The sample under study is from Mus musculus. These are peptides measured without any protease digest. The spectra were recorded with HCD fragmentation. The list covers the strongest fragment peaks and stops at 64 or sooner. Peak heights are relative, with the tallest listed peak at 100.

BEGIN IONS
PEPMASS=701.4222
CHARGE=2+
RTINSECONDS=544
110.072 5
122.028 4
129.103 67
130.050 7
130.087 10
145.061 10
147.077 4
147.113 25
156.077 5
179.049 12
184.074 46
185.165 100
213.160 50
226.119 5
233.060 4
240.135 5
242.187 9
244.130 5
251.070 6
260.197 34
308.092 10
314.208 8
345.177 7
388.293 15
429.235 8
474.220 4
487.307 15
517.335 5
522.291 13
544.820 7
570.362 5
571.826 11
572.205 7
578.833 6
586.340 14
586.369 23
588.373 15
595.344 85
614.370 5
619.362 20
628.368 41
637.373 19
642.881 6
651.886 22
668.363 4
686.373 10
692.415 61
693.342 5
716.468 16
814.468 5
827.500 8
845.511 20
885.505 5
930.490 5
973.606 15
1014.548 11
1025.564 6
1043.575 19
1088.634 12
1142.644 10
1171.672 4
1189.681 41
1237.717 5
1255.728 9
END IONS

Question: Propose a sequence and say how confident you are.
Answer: VITDKEKAEKLK
Probability: 99%

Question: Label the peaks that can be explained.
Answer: y1-H2O at 129.103; y1-NH3 at 130.087; y1 at 147.113; a2 at 185.165; b2 at 213.160; y2-H2O at 242.187; int DK at 244.130; y2 at 260.197; b3 at 314.208; int TDK at 345.177; y3 at 388.293; b4 at 429.235; int TDKE at 474.220; y8^2 at 487.307; y4 at 517.335; y9^2 at 544.820; y5-H2O at 570.362; b10^2 at 571.826; y10-H2O^2 at 586.340; y5 at 588.373; y10^2 at 595.344; b11-H2O^2 at 619.362; b11^2 at 628.368; y11-H2O^2 at 642.881; y11^2 at 651.886; b6-H2O at 668.363; b6 at 686.373; precursor-H2O^2 at 692.415; y6 at 716.468; b7 at 814.468; y7-H2O at 827.500; y7 at 845.511; b8 at 885.505; y8 at 973.606; b9 at 1014.548; y9 at 1088.634; b10 at 1142.644; y10-H2O at 1171.672; y10 at 1189.681; b11-H2O at 1237.717; b11 at 1255.728

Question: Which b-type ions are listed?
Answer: b2, b3, b4, b6, b7, b8, b9, b10 and b11.